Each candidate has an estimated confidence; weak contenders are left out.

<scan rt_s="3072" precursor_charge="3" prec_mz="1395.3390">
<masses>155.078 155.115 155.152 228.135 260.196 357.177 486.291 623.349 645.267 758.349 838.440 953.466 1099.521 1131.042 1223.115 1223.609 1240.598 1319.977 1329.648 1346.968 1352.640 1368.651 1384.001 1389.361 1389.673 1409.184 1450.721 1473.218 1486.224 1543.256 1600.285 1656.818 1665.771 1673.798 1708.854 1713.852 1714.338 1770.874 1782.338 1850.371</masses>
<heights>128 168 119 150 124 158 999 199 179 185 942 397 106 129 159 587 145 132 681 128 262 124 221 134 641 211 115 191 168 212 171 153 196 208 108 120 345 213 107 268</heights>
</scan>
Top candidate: LNEC(+57.02)QLNNLNALEPDHRVESEGGLIQTWN(+0.98)SQHPELK
Match confidence: secure, 98%
Next best: -
PTMs: carbamidomethylation on C4 and deamidation on N29; Theoretical neutral mass: 4183.0029 Da; Mass error: -1.8 ppm; Matched intensity: 67%; Cleavages seen: 18 of 35; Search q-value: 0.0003; Protein's organism: Glycine max; Measured neutral mass: 4182.995 Da
Peak labels:
228.135: b2+
260.196: y2+
357.177: b3+
486.291: y4+
623.349: y5+
645.267: b5+
758.349: b6+
838.440: y7+
953.466: y8+
1099.521: b9+
1223.609: y21++
1240.598: y10+
1329.648: y23++
1368.651: y11+
1389.673: parent-NH3+++
1450.721: y25++
1486.224: y26++
1543.256: y27++
1656.818: y29++
1673.798: b29++
1708.854: y15+
1713.852: y30++

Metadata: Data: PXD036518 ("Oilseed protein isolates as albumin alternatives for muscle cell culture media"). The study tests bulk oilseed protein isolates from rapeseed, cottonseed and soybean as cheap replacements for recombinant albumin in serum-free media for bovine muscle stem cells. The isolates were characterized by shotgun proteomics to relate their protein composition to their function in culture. Conditions of this sample: organism: Glycine max; material: soybean protein isolate; extract: alkaline extraction, acid precipitation, soluble at pH 7.2, ultrafiltration 3 kDa. The peptides come from proteins digested with trypsin. Mass spectrometer: Orbitrap Exploris 480. Fragmentation method: HCD.